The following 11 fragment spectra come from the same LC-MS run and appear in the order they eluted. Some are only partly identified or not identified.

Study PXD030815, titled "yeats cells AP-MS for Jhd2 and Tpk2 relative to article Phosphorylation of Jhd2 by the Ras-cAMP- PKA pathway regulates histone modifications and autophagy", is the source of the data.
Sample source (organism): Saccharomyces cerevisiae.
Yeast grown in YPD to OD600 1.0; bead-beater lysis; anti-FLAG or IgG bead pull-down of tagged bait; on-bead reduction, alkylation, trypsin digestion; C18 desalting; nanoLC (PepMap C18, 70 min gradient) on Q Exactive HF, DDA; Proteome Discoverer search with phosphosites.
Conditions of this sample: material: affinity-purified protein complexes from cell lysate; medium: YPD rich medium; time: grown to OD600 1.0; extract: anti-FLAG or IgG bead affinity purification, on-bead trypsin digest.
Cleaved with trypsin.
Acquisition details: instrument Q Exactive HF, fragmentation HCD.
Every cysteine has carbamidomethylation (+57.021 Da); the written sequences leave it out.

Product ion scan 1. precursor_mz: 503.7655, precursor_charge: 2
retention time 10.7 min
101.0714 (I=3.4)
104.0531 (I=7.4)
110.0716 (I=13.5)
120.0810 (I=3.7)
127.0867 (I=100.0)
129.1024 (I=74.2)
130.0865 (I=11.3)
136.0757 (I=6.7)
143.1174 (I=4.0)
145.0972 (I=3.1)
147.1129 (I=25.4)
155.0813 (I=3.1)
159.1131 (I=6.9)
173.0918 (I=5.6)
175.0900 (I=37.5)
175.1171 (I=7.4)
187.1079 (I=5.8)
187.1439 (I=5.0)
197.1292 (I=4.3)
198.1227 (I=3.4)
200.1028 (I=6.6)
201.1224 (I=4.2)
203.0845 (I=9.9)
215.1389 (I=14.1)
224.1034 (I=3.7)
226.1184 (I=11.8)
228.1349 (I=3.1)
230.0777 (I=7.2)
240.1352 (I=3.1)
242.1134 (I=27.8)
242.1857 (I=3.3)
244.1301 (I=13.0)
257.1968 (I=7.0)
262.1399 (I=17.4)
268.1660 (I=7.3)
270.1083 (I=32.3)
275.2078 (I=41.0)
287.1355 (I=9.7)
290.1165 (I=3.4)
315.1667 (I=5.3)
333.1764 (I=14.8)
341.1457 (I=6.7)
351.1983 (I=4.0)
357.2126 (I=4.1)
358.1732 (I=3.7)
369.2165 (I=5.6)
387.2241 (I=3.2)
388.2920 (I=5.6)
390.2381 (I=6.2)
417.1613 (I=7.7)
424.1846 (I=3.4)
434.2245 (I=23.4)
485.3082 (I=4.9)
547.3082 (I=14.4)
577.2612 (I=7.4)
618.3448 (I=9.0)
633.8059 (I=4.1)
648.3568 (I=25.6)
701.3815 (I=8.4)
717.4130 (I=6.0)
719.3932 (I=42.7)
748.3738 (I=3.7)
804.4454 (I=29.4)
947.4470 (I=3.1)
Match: no confident match
Precursor neutral mass: 1005.516 Da

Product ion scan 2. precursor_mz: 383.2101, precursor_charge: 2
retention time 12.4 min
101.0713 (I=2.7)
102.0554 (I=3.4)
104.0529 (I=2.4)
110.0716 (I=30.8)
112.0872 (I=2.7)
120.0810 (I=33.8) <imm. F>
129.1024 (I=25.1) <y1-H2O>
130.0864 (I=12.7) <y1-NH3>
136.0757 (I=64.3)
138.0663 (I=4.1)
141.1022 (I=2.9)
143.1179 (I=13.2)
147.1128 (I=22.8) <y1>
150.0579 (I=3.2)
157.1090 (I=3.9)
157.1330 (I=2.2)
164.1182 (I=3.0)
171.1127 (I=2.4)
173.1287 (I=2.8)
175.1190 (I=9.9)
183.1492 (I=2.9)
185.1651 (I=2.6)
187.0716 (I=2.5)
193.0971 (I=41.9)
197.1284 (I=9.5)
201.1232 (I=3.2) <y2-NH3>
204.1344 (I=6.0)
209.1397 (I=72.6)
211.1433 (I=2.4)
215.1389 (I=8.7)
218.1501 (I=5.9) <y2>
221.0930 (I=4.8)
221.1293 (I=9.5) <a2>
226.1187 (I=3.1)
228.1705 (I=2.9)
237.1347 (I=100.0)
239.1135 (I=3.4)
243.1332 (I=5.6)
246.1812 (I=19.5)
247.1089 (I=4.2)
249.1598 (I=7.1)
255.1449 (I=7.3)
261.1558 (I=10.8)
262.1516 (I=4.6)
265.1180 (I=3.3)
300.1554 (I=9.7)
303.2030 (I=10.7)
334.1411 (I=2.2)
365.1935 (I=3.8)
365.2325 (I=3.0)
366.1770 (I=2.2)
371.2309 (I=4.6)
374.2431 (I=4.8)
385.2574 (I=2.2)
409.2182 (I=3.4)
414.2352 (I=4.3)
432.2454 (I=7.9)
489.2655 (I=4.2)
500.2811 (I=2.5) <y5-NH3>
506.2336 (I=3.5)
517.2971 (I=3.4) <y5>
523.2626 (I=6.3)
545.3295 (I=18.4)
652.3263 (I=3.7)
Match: TFDAIAK
Reliability: very low
Runners-up: TFADLAK, very low
More than one peptide fits the precursor and some of the fragments.
Precursor neutral mass: 764.406 Da

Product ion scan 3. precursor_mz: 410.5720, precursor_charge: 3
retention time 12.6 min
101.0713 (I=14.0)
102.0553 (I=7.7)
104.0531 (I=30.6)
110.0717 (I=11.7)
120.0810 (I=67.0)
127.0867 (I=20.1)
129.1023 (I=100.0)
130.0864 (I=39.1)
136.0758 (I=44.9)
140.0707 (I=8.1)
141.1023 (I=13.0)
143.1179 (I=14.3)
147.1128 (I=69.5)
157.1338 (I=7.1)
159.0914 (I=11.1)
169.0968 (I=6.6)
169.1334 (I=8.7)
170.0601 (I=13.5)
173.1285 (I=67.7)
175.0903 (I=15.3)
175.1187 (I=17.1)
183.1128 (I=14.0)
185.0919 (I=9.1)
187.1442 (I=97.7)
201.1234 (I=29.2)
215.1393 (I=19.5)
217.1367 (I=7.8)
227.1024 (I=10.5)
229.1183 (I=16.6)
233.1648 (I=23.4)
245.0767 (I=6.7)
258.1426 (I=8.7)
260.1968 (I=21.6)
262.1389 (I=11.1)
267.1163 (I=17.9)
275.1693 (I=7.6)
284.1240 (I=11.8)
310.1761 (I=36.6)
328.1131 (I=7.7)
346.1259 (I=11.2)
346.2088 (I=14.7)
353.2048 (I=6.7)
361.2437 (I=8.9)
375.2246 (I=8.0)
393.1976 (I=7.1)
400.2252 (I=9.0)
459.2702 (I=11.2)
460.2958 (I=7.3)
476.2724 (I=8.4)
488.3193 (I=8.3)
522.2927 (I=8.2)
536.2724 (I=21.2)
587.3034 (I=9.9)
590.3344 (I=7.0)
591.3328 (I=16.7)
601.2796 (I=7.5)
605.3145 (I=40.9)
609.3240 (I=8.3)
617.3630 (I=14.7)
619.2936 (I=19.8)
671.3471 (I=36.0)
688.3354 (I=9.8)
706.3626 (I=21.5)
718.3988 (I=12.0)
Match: not identified
Precursor neutral mass: 1228.694 Da

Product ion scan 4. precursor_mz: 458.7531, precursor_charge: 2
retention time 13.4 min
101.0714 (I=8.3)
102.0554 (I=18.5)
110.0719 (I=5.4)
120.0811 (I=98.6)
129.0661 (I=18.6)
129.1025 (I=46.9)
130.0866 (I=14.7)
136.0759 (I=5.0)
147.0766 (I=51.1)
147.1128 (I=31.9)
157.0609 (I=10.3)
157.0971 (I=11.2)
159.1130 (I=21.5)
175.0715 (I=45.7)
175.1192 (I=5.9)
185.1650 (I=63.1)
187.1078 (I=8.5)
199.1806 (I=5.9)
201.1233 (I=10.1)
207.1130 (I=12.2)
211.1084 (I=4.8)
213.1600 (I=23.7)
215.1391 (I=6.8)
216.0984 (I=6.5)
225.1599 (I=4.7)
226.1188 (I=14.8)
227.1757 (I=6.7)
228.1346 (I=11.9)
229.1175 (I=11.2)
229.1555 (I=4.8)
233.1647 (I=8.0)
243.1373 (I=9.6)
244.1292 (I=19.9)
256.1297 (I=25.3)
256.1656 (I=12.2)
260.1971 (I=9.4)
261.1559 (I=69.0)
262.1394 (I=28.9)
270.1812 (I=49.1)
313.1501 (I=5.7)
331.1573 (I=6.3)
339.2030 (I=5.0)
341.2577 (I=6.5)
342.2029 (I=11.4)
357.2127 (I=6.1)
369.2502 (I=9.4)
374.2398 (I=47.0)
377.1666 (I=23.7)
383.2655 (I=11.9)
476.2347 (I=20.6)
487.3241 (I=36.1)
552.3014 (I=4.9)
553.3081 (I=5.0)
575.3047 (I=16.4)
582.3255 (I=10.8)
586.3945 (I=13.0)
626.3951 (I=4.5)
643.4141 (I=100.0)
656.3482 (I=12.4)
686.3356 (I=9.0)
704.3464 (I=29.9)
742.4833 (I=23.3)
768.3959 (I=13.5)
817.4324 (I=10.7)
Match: unidentified
Precursor neutral mass: 915.492 Da

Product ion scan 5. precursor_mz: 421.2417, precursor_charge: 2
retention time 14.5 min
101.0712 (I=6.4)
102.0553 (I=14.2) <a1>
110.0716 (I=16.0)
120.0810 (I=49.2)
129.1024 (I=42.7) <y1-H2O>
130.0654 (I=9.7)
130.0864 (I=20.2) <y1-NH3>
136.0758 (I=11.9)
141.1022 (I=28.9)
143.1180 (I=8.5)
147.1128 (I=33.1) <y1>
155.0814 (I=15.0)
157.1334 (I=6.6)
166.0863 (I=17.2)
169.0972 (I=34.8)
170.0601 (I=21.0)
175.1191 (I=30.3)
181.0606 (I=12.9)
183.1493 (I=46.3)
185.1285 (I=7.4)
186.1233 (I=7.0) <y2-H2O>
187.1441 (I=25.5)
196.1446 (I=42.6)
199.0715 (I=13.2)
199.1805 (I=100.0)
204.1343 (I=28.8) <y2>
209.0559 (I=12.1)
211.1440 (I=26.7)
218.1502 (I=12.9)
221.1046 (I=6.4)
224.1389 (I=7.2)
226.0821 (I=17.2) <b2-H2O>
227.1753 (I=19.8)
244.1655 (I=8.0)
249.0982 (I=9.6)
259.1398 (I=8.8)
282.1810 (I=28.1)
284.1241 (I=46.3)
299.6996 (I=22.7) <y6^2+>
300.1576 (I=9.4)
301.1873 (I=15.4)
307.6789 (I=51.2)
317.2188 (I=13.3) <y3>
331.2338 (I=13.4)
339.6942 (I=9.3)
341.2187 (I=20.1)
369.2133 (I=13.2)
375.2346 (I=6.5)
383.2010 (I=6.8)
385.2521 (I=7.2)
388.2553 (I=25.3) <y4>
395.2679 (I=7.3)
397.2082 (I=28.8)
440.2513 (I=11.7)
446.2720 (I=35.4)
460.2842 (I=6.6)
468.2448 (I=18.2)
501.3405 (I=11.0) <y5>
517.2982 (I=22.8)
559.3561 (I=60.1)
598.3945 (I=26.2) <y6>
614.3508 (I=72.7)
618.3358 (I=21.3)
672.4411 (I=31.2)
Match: ENPLALGK
Reliability: high
Precursor mass error: -2.0 ppm
From protein: Transcription elongation factor SPT6 (SPT6, P23615)
Precursor neutral mass: 840.469 Da

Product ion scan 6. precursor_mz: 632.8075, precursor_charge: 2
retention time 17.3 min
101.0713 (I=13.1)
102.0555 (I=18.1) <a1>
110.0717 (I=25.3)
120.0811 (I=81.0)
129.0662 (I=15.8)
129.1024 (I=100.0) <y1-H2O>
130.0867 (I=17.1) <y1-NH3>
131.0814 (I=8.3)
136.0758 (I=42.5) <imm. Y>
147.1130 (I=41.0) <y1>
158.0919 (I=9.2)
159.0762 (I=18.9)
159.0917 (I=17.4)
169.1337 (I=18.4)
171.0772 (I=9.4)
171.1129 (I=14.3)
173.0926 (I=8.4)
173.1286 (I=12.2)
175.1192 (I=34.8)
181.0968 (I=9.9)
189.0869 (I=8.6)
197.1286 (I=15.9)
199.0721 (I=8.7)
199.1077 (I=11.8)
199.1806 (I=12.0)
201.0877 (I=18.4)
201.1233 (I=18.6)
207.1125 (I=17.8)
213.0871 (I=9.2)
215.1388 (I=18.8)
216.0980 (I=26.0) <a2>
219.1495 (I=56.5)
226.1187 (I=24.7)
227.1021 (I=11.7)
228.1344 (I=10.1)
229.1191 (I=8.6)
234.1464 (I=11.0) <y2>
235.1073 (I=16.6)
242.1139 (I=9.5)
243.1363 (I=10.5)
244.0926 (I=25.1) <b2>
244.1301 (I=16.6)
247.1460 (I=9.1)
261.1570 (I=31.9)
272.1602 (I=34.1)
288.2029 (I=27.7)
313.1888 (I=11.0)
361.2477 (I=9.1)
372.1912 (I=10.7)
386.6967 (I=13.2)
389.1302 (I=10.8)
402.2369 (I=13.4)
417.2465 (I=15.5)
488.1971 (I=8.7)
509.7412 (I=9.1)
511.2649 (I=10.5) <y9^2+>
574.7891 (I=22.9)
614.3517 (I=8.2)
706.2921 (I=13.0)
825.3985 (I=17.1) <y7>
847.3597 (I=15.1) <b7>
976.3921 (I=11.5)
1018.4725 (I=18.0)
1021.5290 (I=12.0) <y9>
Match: ENPVYEDIASK
Reliability: low
Precursor neutral mass: 1263.600 Da

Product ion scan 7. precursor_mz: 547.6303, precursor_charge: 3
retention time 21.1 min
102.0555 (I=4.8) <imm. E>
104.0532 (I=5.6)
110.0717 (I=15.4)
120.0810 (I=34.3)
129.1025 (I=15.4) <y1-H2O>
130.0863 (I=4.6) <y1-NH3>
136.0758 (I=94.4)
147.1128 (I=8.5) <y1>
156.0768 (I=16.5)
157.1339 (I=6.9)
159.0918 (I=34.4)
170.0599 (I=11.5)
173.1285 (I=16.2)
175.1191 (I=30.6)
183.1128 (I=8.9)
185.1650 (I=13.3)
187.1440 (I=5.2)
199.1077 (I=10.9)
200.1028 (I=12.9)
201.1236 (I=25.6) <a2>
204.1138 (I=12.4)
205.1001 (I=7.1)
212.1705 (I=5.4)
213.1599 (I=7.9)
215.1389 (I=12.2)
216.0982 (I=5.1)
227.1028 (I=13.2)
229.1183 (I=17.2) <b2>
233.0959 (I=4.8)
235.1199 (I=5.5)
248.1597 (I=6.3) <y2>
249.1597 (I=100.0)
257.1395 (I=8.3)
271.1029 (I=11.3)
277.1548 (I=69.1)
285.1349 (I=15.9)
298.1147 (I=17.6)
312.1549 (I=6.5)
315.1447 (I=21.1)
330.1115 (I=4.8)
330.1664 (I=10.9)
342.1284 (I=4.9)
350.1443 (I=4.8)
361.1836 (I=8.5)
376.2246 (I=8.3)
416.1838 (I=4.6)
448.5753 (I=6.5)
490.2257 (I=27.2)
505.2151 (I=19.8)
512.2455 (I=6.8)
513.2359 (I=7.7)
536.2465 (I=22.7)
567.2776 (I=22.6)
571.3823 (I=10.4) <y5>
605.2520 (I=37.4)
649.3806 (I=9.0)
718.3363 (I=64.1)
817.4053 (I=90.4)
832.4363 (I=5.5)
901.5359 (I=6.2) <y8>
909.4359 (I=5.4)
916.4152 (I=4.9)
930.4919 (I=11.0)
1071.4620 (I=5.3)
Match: LDDPEAVSKDPLLTK
Reliability: high
Precursor mass error: +1.3 ppm
From protein: Exosome complex exonuclease DIS3 (DIS3, Q08162)
Precursor neutral mass: 1639.869 Da

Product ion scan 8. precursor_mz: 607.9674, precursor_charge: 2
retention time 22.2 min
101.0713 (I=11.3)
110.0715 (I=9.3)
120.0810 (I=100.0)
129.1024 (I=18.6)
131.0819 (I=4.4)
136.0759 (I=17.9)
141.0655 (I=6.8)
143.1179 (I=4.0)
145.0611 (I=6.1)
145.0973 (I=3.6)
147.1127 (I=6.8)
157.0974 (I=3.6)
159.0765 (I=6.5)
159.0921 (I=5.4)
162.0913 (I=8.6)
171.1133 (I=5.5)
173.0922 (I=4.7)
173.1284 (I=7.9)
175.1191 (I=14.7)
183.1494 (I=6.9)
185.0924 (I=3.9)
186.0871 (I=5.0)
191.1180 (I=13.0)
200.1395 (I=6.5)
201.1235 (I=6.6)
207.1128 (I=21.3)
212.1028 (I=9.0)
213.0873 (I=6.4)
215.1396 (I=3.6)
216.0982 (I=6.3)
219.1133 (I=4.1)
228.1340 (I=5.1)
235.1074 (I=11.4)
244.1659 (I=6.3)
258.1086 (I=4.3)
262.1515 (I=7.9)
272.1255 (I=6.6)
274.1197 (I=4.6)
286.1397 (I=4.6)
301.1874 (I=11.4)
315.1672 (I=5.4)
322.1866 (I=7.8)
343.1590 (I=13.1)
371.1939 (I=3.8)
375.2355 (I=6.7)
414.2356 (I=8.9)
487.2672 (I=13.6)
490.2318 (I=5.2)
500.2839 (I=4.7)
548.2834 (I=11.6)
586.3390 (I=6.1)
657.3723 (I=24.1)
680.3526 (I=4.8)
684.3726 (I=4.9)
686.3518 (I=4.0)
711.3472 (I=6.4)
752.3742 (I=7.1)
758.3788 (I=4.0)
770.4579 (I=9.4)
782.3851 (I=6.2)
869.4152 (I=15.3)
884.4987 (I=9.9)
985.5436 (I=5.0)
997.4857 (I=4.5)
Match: unidentified
Precursor neutral mass: 1213.920 Da

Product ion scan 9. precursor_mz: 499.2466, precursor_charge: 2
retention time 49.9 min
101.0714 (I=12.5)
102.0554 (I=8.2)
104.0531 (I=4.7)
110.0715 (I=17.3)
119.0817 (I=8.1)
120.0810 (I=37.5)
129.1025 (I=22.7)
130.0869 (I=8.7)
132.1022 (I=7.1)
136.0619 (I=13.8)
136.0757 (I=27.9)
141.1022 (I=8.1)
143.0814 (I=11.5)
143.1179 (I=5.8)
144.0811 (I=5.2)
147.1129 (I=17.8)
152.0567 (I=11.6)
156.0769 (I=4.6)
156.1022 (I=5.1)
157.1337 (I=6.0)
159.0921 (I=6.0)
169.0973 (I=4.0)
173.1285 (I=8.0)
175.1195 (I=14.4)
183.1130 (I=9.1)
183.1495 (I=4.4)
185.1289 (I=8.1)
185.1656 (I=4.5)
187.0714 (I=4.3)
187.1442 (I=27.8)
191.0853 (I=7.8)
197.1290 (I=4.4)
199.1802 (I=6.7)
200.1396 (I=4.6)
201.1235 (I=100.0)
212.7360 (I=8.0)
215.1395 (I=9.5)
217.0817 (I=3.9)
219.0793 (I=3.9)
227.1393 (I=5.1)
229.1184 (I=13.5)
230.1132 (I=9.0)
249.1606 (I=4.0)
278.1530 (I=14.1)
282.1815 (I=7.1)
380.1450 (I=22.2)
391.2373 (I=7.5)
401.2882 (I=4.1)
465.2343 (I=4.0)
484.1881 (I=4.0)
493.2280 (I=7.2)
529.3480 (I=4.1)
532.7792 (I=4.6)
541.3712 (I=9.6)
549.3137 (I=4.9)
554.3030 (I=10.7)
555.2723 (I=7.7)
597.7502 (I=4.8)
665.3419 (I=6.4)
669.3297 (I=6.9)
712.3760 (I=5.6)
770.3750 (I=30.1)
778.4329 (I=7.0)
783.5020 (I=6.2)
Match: no peptide assigned
Precursor neutral mass: 996.479 Da

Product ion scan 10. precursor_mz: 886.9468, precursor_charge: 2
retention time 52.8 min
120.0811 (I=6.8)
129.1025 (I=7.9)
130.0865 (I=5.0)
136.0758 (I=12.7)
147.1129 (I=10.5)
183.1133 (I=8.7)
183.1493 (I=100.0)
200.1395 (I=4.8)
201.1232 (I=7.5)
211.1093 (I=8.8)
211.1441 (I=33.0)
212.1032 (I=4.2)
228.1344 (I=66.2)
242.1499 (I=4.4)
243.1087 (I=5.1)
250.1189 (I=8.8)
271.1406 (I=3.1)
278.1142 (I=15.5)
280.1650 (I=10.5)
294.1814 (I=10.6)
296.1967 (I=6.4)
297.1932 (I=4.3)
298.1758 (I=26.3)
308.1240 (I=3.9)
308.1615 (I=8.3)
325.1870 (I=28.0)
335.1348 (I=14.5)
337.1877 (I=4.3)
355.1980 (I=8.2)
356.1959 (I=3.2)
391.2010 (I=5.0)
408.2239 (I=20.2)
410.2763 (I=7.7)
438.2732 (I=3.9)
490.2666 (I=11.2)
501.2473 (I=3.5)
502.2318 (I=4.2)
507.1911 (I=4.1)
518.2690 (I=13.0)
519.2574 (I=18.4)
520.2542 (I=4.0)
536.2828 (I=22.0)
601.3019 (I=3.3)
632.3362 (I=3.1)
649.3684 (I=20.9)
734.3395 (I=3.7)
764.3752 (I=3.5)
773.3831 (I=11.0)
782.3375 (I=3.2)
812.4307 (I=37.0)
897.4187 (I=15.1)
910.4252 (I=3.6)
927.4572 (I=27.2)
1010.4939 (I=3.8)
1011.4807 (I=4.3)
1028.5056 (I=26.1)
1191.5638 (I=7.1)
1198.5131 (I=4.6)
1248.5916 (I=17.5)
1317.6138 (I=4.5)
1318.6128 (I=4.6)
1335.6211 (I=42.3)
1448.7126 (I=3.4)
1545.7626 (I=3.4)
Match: unknown
Precursor neutral mass: 1771.879 Da

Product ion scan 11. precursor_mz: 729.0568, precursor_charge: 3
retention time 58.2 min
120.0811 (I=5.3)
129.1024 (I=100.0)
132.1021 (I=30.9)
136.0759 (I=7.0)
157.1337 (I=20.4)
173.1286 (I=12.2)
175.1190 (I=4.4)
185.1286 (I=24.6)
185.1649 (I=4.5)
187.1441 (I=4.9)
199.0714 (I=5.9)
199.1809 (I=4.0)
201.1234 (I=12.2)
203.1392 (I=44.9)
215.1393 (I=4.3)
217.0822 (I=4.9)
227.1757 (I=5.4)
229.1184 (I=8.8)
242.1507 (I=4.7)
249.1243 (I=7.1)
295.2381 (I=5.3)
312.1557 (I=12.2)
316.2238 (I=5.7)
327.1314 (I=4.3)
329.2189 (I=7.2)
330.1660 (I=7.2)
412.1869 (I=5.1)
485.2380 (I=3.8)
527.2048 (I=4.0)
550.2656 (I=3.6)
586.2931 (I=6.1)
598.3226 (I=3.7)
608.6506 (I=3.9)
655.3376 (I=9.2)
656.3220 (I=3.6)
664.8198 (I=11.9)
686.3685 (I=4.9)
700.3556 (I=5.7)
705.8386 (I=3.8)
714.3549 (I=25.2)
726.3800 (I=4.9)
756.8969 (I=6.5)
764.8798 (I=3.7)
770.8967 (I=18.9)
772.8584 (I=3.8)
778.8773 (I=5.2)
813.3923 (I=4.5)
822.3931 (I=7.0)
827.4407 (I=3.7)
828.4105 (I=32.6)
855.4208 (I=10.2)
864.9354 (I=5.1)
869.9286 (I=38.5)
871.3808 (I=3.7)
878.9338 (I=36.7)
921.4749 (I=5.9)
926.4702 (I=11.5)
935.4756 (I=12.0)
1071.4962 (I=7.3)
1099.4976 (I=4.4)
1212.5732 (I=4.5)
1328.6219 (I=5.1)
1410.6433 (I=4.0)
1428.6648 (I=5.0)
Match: no confident match
Precursor neutral mass: 2184.149 Da